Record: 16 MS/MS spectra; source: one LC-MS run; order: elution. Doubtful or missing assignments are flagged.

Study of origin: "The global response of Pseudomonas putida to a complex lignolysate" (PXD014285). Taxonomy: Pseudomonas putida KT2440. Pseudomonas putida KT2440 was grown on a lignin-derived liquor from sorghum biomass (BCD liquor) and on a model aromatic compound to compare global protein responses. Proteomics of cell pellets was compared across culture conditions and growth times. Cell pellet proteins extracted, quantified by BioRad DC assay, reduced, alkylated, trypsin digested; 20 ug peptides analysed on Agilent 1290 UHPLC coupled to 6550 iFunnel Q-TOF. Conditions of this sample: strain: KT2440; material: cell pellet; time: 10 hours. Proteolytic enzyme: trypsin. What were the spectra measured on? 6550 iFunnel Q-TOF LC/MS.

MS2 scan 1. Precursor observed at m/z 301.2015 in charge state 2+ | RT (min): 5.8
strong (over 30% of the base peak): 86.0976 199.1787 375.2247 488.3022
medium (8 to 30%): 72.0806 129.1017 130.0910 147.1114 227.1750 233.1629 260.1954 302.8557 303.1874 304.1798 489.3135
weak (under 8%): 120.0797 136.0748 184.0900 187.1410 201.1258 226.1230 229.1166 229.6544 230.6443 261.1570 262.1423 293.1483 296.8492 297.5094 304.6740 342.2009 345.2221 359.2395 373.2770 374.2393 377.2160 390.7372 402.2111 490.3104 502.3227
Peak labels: none made
Likeliest peptide: no peptide assigned
Neutral mass: 600.388 Da

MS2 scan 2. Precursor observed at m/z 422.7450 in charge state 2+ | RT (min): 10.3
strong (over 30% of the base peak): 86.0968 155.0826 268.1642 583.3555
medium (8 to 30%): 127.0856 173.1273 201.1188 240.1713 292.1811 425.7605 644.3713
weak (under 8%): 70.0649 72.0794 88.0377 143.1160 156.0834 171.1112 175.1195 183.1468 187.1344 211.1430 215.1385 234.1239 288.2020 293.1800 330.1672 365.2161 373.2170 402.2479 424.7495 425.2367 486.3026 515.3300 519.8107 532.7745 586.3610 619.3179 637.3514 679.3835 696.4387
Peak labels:
86.0968 immonium L/I
173.1273 a2
644.3713 y5
515.3300 y4
175.1195 y1
402.2479 y3
425.2367 b4-H2O
330.1672 b3
288.2020 y2
Likeliest peptide: SLEINLR - 0.98
Calculated mass: 843.4814 Da | Precursor mass error: -7.1 ppm | Explained intensity: 20% | Bonds covered: 5 of 6 | Neutral mass: 843.475 Da

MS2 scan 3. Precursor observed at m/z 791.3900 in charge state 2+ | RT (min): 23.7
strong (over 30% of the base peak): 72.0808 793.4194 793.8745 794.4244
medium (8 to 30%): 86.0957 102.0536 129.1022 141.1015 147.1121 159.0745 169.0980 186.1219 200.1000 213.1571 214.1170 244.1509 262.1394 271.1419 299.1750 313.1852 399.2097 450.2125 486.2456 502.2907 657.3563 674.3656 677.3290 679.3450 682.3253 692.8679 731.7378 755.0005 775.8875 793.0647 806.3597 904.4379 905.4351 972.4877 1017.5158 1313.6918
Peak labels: none made
Likeliest peptide: unidentified
Neutral mass: 1580.765 Da

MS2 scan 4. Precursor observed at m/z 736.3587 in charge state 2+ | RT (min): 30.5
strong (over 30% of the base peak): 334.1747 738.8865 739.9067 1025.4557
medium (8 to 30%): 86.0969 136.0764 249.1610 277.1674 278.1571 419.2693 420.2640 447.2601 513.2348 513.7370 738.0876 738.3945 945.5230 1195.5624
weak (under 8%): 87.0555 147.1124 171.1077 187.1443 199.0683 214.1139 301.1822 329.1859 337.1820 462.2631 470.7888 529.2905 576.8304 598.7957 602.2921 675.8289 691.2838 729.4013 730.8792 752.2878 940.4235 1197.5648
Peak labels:
1025.4557 y9
334.1747 b3
249.1610 a2
136.0764 immonium Y
86.0969 immonium L/I
447.2601 b4
513.2348 y9^2
1195.5624 y11
147.1124 y1
Likeliest peptide: YLGLPSEETFMGK - 0.90
Calculated mass: 1470.7065 Da | Precursor mass error: -2.5 ppm | Explained intensity: 36% | Bonds covered: 4 of 12 | Neutral mass: 1470.703 Da

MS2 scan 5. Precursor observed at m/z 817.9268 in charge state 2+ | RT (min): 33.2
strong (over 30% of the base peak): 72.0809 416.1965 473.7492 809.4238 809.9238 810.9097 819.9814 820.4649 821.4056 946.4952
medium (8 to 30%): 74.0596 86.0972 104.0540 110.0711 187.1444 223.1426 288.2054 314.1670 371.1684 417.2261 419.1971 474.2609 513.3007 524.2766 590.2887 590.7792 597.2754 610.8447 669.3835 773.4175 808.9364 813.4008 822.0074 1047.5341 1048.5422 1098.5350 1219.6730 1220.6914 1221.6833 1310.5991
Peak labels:
809.9238 precursor-NH3^2 iso1
809.4238 precursor-NH3^2
416.1965 b4
72.0809 immonium V
808.9364 precursor-H2O^2
110.0711 immonium H
773.4175 y6
104.0540 immonium M
1219.6730 y10
86.0972 immonium L/I
288.2054 y2
Likeliest peptide: QMGVPVHINIEEIR - 0.60; else another sequence or form - 0.40
Neutral mass: 1633.839 Da

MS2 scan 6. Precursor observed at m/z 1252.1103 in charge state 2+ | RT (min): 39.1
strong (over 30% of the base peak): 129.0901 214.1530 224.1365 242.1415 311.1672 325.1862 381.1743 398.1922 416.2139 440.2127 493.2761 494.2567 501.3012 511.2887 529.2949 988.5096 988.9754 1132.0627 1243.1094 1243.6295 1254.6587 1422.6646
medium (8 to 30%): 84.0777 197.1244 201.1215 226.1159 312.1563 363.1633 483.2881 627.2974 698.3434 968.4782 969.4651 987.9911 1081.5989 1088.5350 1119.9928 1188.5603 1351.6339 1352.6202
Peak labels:
529.2949 b5
214.1530 a2
511.2887 b5-H2O
1243.6295 precursor-NH3^2
1422.6646 y13
1243.1094 precursor-H2O^2
416.2139 b4
311.1672 b3-H2O
224.1365 b2-H2O
1351.6339 y12
698.3434 y6
312.1563 b3-NH3
987.9911 y18^2
968.4782 y9
1081.5989 b10
1188.5603 y11
Likeliest peptide: QISSLPQVDIAYGYGNVTDTAYK - 0.90
Calculated mass: 2502.2278 Da | Precursor mass error: -8.7 ppm | Explained intensity: 44% | Bonds covered: 7 of 22 | Neutral mass: 2502.206 Da

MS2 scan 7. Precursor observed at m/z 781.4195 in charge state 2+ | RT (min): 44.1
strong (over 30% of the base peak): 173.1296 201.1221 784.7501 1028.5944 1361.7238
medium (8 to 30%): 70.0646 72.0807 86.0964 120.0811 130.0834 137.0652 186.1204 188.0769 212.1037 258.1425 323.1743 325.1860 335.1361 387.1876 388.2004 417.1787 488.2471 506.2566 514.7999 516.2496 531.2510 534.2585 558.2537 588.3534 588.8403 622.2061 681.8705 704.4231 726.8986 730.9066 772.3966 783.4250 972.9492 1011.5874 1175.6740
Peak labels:
201.1221 b2
173.1296 a2
1028.5944 y9
1361.7238 y12
86.0964 immonium L/I
1175.6740 y10
72.0807 immonium V
212.1037 internal-PN
514.7999 y9^2
70.0646 immonium P
516.2496 b5-H2O
120.0811 immonium F
506.2566 a5
258.1425 b3
387.1876 b4
730.9066 y13^2
1011.5874 y9-NH3
704.4231 y6
325.1860 internal-PNL
534.2585 b5
Likeliest peptide: TVGEFPNLTETLLK - 0.90
Calculated mass: 1560.8399 Da | Precursor mass error: -9.9 ppm | Explained intensity: 68% | Bonds covered: 6 of 13 | Neutral mass: 1560.824 Da

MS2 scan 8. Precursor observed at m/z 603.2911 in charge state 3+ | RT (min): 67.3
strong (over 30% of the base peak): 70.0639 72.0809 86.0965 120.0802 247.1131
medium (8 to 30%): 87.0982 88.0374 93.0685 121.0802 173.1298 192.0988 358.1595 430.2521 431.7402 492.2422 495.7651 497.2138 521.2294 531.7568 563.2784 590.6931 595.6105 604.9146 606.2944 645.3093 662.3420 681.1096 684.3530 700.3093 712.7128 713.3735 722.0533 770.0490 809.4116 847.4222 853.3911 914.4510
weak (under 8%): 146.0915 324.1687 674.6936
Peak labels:
86.0965 immonium L/I
72.0809 immonium V
120.0802 immonium F
492.2422 y4
563.2784 y5
700.3093 b6
662.3420 y6
358.1595 b3
87.0982 immonium L/I iso1
809.4116 y7
645.3093 y6-NH3
Likeliest peptide: DEIQDVIDAFVASTER - 0.90
Calculated mass: 1806.8636 Da | Precursor mass error: -6.7 ppm | Explained intensity: 52% | Bonds covered: 6 of 15 | Neutral mass: 1806.851 Da

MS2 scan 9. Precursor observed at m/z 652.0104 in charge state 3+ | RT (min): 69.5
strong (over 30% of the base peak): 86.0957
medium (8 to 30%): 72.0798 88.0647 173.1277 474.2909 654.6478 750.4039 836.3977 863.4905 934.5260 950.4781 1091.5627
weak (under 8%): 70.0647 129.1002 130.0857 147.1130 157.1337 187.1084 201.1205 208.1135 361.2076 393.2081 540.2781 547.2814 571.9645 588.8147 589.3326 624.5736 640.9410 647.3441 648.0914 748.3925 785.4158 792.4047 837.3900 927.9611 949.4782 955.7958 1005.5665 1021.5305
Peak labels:
86.0957 immonium L/I
72.0798 immonium V
750.4039 y6
863.4905 y7
934.5260 y8
836.3977 b7
1091.5627 b10
474.2909 y4
1005.5665 y9
70.0647 immonium P
147.1130 y1
130.0857 y1-NH3
361.2076 y3
949.4782 b8
Likeliest peptide: LLHPMDEIAAIEFLVDK - 0.99
Calculated mass: 1953.0281 Da | Precursor mass error: -9.6 ppm | Explained intensity: 60% | Bonds covered: 8 of 16 | Neutral mass: 1953.009 Da

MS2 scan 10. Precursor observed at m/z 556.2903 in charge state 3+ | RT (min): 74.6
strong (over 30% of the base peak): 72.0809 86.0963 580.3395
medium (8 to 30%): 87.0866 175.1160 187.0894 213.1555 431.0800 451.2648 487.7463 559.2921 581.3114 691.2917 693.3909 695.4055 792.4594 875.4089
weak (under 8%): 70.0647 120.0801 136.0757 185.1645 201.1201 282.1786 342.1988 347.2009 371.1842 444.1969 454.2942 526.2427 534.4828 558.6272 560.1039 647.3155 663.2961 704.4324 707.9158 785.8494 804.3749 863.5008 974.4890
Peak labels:
86.0963 immonium L/I
72.0809 immonium V
693.3909 y5
451.2648 y3
875.4089 b8
691.2917 b6
792.4594 y6
175.1160 y1
187.0894 b2-H2O
136.0757 immonium Y
804.3749 b7
863.5008 y7
120.0801 immonium F
342.1988 internal-DIL
663.2961 a6
347.2009 y5^2
974.4890 b9
Likeliest peptide: FGEEDILAVIEYLR - 0.90
Calculated mass: 1665.8614 Da | Precursor mass error: -7.4 ppm | Explained intensity: 59% | Bonds covered: 6 of 13 | Neutral mass: 1665.849 Da

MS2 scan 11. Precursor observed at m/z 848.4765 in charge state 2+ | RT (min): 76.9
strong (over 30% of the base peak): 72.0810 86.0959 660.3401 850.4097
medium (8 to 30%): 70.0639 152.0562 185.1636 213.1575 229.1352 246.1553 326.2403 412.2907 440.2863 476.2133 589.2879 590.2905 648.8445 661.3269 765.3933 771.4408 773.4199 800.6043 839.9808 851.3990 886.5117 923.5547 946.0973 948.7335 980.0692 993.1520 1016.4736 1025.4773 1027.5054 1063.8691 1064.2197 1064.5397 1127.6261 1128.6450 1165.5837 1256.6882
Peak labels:
86.0959 immonium L/I
660.3401 y6
72.0810 immonium V
246.1553 y2
839.9808 precursor-NH3^2
886.5117 y8
1256.6882 y11
1127.6261 y10
412.2907 a5
773.4199 y7
440.2863 b5
923.5547 b9
589.2879 y5
476.2133 y4
Likeliest peptide: GVLGLEQLLLAIDDAR - 0.99
Calculated mass: 1694.9567 Da | Precursor mass error: -10.7 ppm | Explained intensity: 47% | Bonds covered: 8 of 15 | Neutral mass: 1694.938 Da

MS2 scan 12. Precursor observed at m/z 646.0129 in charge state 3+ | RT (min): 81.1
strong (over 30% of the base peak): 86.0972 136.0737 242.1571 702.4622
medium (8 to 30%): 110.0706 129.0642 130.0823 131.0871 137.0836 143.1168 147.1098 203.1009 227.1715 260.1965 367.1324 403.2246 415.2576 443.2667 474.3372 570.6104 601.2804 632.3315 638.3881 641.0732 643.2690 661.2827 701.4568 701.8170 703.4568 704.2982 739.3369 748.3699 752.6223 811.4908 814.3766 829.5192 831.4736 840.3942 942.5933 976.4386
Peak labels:
136.0737 immonium Y
86.0972 immonium L/I
701.4568 y7
829.5192 y8
638.3881 y12^2
260.1965 y2
811.4908 y8-H2O
661.2827 b6
942.5933 y9
976.4386 b9-H2O
203.1009 a2
415.2576 y8^2
643.2690 b6-H2O
Likeliest peptide: TEMDALVAYLQVLGTAIK - 0.45; else TEMDAIVAYLQGLGTIIK - 0.05; else TEMDALVAYLQGLGTIIK - 0.05; else TEMDALVAYLQGLGTLIK - 0.05; else another sequence or form - 0.40
Neutral mass: 1935.017 Da

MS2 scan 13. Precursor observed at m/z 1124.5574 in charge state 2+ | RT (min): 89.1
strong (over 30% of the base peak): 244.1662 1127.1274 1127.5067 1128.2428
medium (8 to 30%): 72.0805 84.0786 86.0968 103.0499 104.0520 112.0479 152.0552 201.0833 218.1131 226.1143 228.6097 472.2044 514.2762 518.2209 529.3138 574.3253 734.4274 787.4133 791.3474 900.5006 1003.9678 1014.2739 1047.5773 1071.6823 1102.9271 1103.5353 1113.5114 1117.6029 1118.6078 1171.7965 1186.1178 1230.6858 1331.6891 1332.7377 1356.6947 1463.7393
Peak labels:
244.1662 y2
1118.6078 y9 iso1
1230.6858 y10
518.2209 b5
1117.6029 y9
1113.5114 b11-H2O
72.0805 immonium V
104.0520 immonium M
86.0968 immonium L/I
529.3138 y4
Likeliest peptide: VSMAEAEAQTIAFLEQWVPK - 0.90
Calculated mass: 2247.1246 Da | Precursor mass error: -10.8 ppm | Explained intensity: 31% | Bonds covered: 5 of 19 | Neutral mass: 2247.100 Da

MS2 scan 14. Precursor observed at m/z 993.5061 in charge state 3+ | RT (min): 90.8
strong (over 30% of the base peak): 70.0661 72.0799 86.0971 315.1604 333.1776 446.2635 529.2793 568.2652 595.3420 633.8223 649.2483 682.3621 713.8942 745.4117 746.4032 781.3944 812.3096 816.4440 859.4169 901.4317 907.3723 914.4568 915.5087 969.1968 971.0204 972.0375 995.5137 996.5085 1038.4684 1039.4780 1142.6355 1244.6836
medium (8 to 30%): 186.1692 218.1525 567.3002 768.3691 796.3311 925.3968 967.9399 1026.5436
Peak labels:
816.4440 y8
333.1776 y3
72.0799 immonium V
915.5087 y9
1038.4684 b9
907.3723 b8-H2O
86.0971 immonium L/I
971.0204 y19^2
649.2483 b6
70.0661 immonium P
446.2635 y4
812.3096 b7
745.4117 y7
315.1604 y3-H2O
1142.6355 y11
713.8942 y14-NH3^2
218.1525 y2
925.3968 b8
Likeliest peptide: EGEADFYLIPTAEVSLTNLVAGEILDAK - 0.40; else EGEADFYLIPTAEVSLTNIVAGEILDAK - 0.20; else EGEADFYLIPTAEVSLTNLVAGEIIDAK - 0.20; else EGEADFYLIPTAEVSLTNIVAGEIIDAK - 0.05
Mass alone cannot separate the I and L versions.
Neutral mass: 2977.496 Da

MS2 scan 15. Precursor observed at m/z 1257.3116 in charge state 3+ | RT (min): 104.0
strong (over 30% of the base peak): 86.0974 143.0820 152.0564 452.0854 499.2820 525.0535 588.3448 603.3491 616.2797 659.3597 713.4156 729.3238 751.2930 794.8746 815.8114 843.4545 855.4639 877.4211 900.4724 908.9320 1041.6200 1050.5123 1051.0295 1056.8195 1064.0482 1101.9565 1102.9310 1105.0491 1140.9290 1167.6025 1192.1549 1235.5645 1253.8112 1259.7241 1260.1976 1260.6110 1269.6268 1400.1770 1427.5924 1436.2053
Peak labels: none made
Likeliest peptide: no peptide assigned
Neutral mass: 3768.913 Da

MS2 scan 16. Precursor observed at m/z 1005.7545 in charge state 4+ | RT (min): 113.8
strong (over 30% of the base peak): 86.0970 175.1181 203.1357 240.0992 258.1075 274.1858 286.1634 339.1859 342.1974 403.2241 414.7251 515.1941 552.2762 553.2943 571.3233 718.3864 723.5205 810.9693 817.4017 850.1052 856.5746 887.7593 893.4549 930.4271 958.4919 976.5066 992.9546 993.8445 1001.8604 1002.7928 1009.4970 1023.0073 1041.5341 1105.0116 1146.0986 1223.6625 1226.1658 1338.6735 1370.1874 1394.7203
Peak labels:
175.1181 y1
86.0970 immonium L/I
274.1858 y2
571.3233 y5
403.2241 y3
552.2762 y9^2
1394.7203 b24^2
718.3864 y6
286.1634 y5^2
414.7251 y7-H2O^2
Likeliest peptide: VFNFDPHEIAANPVHLLYVLEQQIEQEQFPAEVR - 0.60; else another sequence or form - 0.40
Neutral mass: 4018.989 Da